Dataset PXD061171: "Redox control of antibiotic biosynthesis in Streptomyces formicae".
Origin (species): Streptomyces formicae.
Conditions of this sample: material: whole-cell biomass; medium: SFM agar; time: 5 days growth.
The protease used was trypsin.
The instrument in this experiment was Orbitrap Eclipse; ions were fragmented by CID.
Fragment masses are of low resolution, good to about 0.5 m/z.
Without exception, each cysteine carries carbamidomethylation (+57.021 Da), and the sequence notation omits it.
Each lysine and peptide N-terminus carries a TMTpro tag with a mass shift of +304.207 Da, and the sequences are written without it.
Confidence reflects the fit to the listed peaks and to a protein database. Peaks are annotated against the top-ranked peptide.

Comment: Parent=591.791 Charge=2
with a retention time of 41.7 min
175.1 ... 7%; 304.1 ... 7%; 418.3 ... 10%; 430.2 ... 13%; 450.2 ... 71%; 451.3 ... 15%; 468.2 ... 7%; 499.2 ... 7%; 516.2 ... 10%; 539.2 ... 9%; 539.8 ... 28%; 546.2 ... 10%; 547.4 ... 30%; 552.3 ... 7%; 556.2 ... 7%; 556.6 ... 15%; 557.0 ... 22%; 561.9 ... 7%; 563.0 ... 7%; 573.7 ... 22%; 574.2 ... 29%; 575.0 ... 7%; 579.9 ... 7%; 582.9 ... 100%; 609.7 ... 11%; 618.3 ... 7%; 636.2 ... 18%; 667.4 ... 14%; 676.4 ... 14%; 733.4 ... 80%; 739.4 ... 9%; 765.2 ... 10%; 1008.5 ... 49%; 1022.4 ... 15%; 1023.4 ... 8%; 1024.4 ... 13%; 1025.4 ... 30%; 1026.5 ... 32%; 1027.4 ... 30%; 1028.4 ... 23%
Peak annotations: 175.1 y1 | 418.3 b1 | 450.2 y3 | 451.3 y3+i | 547.4 b2 | 582.9 parent-H2O(2+) | 636.2 y5 | 733.4 b4 | 765.2 y6 | 1008.5 b6
Likeliest peptide: LEADCDR (very high, 99%)
Modifications: only the fixed ones
Molecular formula: C41[13C]7H80N12[15N]2O18S
Calculated mass: 1181.5671 Da
Intensity explained: 48%
Backbone bonds with an ion: 4 of 6
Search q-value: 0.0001